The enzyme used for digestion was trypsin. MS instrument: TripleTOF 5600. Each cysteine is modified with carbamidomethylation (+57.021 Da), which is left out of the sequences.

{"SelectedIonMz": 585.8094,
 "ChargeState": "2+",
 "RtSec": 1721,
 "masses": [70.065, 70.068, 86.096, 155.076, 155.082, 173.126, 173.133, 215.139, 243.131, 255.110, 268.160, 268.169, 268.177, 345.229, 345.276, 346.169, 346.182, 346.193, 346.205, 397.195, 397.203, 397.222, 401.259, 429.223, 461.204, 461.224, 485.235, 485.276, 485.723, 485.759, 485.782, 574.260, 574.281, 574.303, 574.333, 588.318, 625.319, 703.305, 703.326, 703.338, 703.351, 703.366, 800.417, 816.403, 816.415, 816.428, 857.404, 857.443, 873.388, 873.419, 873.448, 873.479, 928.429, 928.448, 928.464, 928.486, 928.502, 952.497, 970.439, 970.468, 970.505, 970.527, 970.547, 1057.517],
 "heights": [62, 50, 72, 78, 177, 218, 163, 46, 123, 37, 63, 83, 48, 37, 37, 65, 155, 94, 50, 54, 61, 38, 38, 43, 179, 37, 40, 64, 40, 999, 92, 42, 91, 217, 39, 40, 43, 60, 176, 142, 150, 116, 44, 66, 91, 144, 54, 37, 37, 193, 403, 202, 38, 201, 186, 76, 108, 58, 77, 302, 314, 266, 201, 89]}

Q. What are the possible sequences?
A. SLPGLEIDGNR (0.99)

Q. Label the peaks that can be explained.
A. y9++ (485.759); y8 (873.448); y9 (970.505); a2 (173.126); y5 (574.303); y4 (461.204); y3 (346.182); y6 (703.338); y7 (816.415); LPG internal (268.169); imm L/I (86.096); imm P (70.065); y9-H2O (952.497); PGLEID internal (625.319)

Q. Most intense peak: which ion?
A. m/z 485.759 is labelled y9++, which refers to the last 9 residues (PGLEIDGNR), charge 2+.

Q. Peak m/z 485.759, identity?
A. The ion y9++ gives the peak at m/z 485.759; it corresponds to the last 9 residues (PGLEIDGNR), charge 2+.